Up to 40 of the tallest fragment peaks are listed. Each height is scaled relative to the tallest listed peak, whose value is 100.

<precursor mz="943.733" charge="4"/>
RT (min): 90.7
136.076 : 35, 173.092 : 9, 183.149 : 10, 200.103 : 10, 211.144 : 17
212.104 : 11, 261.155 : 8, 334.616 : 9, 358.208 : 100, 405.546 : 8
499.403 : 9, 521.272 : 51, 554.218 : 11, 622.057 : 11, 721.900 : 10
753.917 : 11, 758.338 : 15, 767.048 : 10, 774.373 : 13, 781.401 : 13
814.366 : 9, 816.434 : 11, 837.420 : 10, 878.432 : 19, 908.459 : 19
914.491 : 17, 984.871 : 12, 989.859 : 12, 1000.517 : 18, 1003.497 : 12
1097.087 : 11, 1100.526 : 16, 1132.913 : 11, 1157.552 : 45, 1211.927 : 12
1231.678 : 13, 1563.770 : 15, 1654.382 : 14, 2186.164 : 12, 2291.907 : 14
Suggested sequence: AQNQEAIFLAGPGHGAPGVLAPIYLEGTYSEVYPNK
Assignment confidence: 60%
Alternatives: anything else (confidence 40%)
Labelled peaks:
358.208	y(3)
521.272	y(4)
1157.552	y(10)
136.076	imm Y
908.459	b(19)(2+)
878.432	y(15)-17(2+)
1000.517	b(21)(2+)
211.144	int PI
1100.526	y(9)
212.104	int PN
554.218	b(5)-17
200.103	b(2)
183.149	int PI-28
261.155	y(2)

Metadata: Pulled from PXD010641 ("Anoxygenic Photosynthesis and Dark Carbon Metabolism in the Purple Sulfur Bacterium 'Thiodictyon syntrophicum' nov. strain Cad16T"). The sample was obtained from Candidatus Thiodictyon syntrophicum str. Cad16. The peptides come from proteins digested with trypsin. Spectra were acquired by HCD fragmentation; the instrument was Q Exactive.